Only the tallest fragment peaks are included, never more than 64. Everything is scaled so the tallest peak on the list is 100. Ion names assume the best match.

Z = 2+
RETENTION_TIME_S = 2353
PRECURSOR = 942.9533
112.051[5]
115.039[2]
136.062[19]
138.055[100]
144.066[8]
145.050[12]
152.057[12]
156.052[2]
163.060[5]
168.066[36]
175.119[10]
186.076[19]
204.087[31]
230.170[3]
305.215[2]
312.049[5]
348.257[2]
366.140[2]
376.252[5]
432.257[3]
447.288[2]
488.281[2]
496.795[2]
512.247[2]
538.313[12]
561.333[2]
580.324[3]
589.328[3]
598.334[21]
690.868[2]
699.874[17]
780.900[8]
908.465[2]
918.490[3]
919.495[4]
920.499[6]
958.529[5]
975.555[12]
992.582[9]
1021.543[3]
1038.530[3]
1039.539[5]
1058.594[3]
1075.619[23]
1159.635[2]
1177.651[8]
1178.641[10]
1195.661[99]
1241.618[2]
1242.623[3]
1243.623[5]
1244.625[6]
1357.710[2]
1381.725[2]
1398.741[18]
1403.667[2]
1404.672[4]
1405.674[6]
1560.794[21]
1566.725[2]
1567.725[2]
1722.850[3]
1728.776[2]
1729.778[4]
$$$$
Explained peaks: 175.119 = y1, 432.257 = y4, 376.252 = b1, 447.288 = b2, 561.333 = b3, 348.257 = a1, 138.055 = ox HexNAc fragment, 144.066 = ox HexNAc fragment, 168.066 = ox HexNAc-2H2O, 186.076 = ox HexNAc-H2O, 204.087 = ox HexNAc, 366.140 = ox HexHexNAc, 496.795 = Y0 2+, 598.334 = Y1 2+, 699.874 = Y2 2+, 780.900 = Y3 2+, 992.582 = Y0, 1195.661 = Y1, 1398.741 = Y2, 1560.794 = Y3, 1722.850 = Y4, 305.215 = intact tag
Putative peptide: [+304.2071]-AAN[+892.3172]GSLR [strong, 90%]
Matched intensity: 66%
Cleavages seen: 4 of 6
Species: Homo sapiens

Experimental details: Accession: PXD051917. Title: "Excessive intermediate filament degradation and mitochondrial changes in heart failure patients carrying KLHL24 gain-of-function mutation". The sample comes from Homo sapiens. The digestion used trypsin. Instrument: Orbitrap Exploris 480, HCD.